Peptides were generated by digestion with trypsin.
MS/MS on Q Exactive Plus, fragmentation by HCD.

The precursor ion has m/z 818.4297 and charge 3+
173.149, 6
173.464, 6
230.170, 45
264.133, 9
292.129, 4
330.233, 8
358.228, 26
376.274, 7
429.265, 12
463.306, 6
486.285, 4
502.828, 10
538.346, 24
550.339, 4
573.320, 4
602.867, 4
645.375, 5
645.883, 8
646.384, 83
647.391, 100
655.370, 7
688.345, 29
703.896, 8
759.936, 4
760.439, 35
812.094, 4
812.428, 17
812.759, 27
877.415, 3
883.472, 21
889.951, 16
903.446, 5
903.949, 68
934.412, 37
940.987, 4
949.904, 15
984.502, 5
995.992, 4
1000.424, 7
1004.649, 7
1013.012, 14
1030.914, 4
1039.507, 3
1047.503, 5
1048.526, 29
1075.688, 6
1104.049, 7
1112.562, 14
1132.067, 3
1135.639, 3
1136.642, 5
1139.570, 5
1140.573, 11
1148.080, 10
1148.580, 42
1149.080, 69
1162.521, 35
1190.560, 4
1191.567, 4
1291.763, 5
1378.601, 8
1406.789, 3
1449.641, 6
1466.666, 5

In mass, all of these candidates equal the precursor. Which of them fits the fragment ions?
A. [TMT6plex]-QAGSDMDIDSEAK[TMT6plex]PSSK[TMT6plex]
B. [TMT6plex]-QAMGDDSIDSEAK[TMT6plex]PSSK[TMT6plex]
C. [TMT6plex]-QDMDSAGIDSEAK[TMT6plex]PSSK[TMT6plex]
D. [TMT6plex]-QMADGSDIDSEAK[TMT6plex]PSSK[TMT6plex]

Answer: A, [TMT6plex]-QAGSDMDIDSEAK[TMT6plex]PSSK[TMT6plex]. The counts of b and y ions that match are 32 for A, 26 for B, 24 for C and 24 for D.

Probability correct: 0.99
Fragment matches: 647.391 -> y4, 646.384 -> y8^2, 903.949 -> b13^2, 230.170 -> cleaved tag, 934.412 -> b7, 1162.521 -> b9, 760.439 -> y10^2, 688.345 -> b5, 1048.526 -> y16^2, 812.759 -> precursor-17^3, 358.228 -> b1, 538.346 -> y6^2, 883.472 -> y12^2, 812.428 -> precursor-18^3, 1013.012 -> y15^2, 429.265 -> b2, 502.828 -> y5^2, 1378.601 -> b11, 330.233 -> a1, 703.896 -> y9^2, 376.274 -> y1, 1004.649 -> y5, 1449.641 -> b12, 463.306 -> y2, 1075.688 -> y6, 645.375 -> SEAK[TMT6plex] internal, 984.502 -> y14^2, 1291.763 -> y8, 1047.503 -> b8, 573.320 -> b4, 940.987 -> y13^2, 486.285 -> b3, 550.339 -> y3, 995.992 -> b15^2, 602.867 -> y7^2, 1406.789 -> y9, 1039.507 -> b16^2